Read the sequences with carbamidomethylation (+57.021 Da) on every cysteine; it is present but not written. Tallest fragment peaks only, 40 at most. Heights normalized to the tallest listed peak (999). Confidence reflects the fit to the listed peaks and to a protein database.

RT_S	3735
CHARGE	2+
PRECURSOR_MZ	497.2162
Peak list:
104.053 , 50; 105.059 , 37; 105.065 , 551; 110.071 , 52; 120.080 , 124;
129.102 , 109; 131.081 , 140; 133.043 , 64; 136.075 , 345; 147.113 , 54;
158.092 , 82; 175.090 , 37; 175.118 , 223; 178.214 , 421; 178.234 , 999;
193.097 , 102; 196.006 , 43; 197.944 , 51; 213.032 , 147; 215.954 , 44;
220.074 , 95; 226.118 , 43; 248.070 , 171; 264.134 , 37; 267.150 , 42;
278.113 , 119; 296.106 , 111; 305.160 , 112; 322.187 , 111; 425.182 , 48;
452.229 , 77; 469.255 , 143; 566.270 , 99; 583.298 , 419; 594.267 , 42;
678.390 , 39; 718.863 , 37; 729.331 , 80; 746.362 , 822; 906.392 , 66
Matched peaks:
imm. F: 120.080
imm. C(cam): 133.043
imm. Y: 136.075
y1-NH3: 158.092
y1: 175.118
a2: 220.074
b2: 248.070
int YN: 278.113
y2-NH3: 305.160
y2: 322.187
int YNF: 425.182
y3-NH3: 452.229
y3: 469.255
y4-NH3: 566.270
y4: 583.298
y5-NH3: 729.331
y5: 746.362
y6: 906.392
Proposed sequence: SCYNFFR
Reliability: 0.99
Not ruled out: -
Mods: only the fixed ones | Elemental formula: C45H60N12O12S | Error: +0.4 ppm | Backbone bonds with an ion: 6 of 6 | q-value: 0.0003 | Order not shown by the fragments: none

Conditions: The specimen is from Arabidopsis thaliana. Protease used: trypsin. Fragmentation was done with HCD.